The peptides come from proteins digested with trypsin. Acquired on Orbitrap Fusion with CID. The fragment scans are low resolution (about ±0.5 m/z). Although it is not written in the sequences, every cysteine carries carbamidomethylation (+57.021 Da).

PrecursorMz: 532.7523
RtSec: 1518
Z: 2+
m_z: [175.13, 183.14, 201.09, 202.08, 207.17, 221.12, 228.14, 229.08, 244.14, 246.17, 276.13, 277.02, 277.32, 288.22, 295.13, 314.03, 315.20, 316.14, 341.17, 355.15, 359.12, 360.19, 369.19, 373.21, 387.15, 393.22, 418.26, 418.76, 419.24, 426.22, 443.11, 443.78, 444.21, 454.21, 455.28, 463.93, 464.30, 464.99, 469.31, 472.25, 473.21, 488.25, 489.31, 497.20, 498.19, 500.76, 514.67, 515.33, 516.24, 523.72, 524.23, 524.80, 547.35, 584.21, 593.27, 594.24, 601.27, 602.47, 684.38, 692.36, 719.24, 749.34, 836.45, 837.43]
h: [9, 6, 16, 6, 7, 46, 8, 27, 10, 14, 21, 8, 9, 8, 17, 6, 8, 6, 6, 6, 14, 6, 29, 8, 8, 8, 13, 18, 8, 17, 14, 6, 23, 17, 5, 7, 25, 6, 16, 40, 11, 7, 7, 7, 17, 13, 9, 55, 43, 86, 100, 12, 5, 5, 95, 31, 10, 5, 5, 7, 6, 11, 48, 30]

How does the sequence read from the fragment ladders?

Precursor m/z 532.7523 at 2+ works out to 1063.490 Da neutral mass.

y series, read from the C-terminus, beginning at water plus a proton (19.018):
y1 175.13: +156.11 = R
y2 246.17: +71.04 = A
y3 393.22: +147.05 = maybe F, or M(+15.99)
y4 464.30: +71.08 = A
y5 593.27: +128.97 = E
y6 692.36: +99.09 = V
y7 749.34: +56.98 = G
y8 836.45: +87.11 = S
Taking the last y ion from MH+ leaves 228.05 = possibly D + L/I, or E + V, or M + P, or N + N

b series, reading in from the N-terminus, initial value a proton (1.007):
b2 229.08: +228.07 = possibly D + L/I, or E + V, or M + P, or N + N
b3 316.14: +87.06 = S
b4 373.21: +57.07 = G
b5 472.25: +99.04 = V
b6 601.27: +129.02 = E

That gives {228.07}SGVEA{147.05}AR; these steps do not settle the rest.

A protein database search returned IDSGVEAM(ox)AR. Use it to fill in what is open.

Gap 228.07 -> ID (228.111)
Gap 147.05 -> M(ox) (147.035)
The whole peptide comes to 1063.497 Da, against 1063.490 measured.

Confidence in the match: 0.99
Fragment assignments: 175.13 (y1), 246.17 (y2), 393.22 (y3), 464.30 (y4), 593.27 (y5), 692.36 (y6), 749.34 (y7), 836.45 (y8), 418.76 (y8++), 229.08 (b2), 316.14 (b3), 373.21 (b4), 472.25 (b5), 601.27 (b6), 228.14 (y2-H2O), 355.15 (b4-H2O), 454.21 (b5-H2O), 201.09 (a2), 444.21 (a5), 288.22 (a3 or y5-H2O++), 524.23 (parent-H2O++), 455.28 (b5-H2O isotope), 473.21 (b5 isotope), 594.24 (y5 isotope), 837.43 (y8 isotope)